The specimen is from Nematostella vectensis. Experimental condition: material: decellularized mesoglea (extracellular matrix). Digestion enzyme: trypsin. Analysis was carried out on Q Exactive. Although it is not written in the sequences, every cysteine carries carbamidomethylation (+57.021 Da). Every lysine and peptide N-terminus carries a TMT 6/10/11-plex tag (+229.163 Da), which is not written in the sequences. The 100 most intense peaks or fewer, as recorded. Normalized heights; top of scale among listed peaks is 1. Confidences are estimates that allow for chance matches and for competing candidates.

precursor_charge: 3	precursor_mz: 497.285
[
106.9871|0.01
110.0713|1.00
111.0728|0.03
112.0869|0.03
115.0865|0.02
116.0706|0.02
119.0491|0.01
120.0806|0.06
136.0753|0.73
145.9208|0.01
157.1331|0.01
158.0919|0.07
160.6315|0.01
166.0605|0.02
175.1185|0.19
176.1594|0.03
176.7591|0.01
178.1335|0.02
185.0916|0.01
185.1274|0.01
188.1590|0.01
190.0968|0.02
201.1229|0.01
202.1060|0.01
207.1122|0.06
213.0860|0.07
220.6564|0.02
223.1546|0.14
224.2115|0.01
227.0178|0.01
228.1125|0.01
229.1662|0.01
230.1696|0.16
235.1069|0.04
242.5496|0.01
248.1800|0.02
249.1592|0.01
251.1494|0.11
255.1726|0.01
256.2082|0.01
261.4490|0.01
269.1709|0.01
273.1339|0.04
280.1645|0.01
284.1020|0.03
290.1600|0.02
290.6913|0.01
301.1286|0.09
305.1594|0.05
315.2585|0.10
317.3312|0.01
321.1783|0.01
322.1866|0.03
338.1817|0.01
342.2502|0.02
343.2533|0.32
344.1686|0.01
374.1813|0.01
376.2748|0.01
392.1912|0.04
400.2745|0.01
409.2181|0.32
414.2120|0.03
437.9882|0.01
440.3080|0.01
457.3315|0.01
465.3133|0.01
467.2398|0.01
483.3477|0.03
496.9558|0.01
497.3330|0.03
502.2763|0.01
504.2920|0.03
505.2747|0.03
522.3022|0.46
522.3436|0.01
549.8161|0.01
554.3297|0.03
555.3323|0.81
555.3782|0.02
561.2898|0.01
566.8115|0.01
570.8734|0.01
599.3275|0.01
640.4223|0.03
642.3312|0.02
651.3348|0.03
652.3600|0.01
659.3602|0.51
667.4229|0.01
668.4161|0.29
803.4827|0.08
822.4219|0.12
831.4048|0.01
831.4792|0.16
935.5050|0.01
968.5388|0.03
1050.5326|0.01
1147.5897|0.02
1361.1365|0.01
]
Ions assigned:
175.1185 → y1 +R
322.1866 → y2 +F
409.2181 → y3 +S
522.3022 → y4 +I
659.3602 → y5 +H
822.4219 → y6 +Y
935.5050 → y7 +I
1050.5326 → y8 +D
1147.5897 → y9 +P
343.2533 → b1 +L
440.3080 → b2 +P
555.3323 → b3 +D
668.4161 → b4 +I
831.4792 → b5 +Y
968.5388 → b6 +H
158.0919 → y1-17
305.1594 → y2-17
392.1912 → y3-17
504.2920 → y4-18
505.2747 → y4-17
642.3312 → y5-17
321.1783 → y5-18^2
315.2585 → a1
640.4223 → a4
803.4827 → a5
185.0916 → int PD-28
201.1229 → int IS
207.1122 → int SF-28
213.0860 → int PD
223.1546 → int HI-28
235.1069 → int SF
251.1494 → int HI
273.1339 → int YH-28
301.1286 → int YH
338.1817 → int HIS
414.2120 → int IYH
110.0713 → imm. H
112.0869 → imm. R-17
120.0806 → imm. F
136.0753 → imm. Y
230.1696 → intact tag
111.0728 → imm. H 13C
Ranking:
  LPDIYHISFR: confident, 99%
Mods: only the fixed ones; Chemical formula: C68[13C]4H109N16[15N]O17; Share of listed intensity explained: 89%; Cleavages seen: 9 of 9; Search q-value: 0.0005; Neutral mass: 1488.833 Da; Order taken from the database: none